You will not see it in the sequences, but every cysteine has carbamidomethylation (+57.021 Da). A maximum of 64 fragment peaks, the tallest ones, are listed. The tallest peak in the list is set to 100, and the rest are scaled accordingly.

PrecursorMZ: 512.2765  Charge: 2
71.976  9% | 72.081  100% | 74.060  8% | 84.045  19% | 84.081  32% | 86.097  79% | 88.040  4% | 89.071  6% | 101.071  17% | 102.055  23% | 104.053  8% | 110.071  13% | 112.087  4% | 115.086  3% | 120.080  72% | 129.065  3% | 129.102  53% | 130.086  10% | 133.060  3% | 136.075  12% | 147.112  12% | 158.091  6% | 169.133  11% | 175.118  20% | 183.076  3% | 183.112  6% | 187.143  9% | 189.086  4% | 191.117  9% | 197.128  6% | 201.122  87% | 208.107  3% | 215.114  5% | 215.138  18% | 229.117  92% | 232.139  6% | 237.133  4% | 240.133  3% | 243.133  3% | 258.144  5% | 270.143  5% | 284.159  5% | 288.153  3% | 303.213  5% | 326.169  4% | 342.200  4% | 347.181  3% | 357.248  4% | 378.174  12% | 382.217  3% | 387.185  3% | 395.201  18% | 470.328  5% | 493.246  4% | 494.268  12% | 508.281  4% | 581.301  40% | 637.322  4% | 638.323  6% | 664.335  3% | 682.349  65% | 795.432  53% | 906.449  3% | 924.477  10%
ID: VEITSVYGR 0.99
PTMs: none; Calculated monoisotopic mass: 1022.5397 Da; Mass error: -1.2 ppm; Matched intensity: 68%; Backbone bonds with an ion: 8 of 8; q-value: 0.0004; Measured neutral mass: 1022.538 Da
Identified fragments: immonium V 72.081; immonium T 74.060; immonium E-H2O 84.045; immonium L/I 86.097; immonium E 102.055; immonium R-NH3 112.087; immonium Y 136.075; y1-NH3 158.091; y1 175.118; internal-IT-CO 187.143; internal-TS 189.086; internal-IT-H2O 197.128; a2 201.122; y2-NH3 215.114; internal-IT 215.138; b2 229.117; y2 232.139; internal-EI 243.133; internal-TSV-H2O 270.143; internal-TSV 288.153; b3 342.200; y3-NH3 378.174; y3 395.201; y4 494.268; y5 581.301; y6-H2O 664.335; y6 682.349; y7 795.432; y8 924.477

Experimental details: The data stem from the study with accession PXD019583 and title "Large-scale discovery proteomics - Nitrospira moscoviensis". The biological source of the sample is Nitrospira moscoviensis. Sample conditions: run type: fraction series; strain: M-1; genome: NZ_CP011801.1; material: cells; medium: NOB mineral salts medium with nitrite; setting: membrane bioreactor, steady state; extract: soluble protein fraction, high pH reversed-phase fractionated; fraction: high pH fraction 3. Digestion: trypsin. Run on Q Exactive.